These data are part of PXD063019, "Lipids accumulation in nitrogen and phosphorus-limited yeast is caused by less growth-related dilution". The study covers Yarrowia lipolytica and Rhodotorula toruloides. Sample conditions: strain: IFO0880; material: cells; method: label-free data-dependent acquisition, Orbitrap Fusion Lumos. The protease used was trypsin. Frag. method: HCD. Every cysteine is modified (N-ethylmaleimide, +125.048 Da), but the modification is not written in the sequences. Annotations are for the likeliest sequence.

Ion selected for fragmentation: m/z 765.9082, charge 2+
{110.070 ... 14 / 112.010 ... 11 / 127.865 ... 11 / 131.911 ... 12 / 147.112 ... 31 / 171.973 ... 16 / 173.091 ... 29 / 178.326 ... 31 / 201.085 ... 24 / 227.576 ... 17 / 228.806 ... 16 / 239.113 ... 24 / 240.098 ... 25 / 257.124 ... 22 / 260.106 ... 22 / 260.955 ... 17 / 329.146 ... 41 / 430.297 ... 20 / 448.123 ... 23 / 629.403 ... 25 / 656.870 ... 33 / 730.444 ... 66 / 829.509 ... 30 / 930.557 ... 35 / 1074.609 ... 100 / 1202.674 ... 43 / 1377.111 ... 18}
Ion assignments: 147.112 [y1] | 430.297 [y4] | 629.403 [y6] | 730.444 [y7] | 829.509 [y8] | 930.557 [y9] | 1074.609 [y11] | 1202.674 [y12] | 201.085 [b2] | 329.146 [b3] | 656.870 [y13-H2O++] | 173.091 [a2] | 257.124 [int(QQ)]
Possible peptides:
  AEQQGSTVTAQAIVK (confidence 0.99)
Modified residues: none
Formula: C64H111N19O24
Monoisotopic mass: 1529.8049 Da
Share of listed intensity explained: 66%
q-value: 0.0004
Residues the ladder does not order: A1-E2, G5-S6, A10-Q11, A12-V14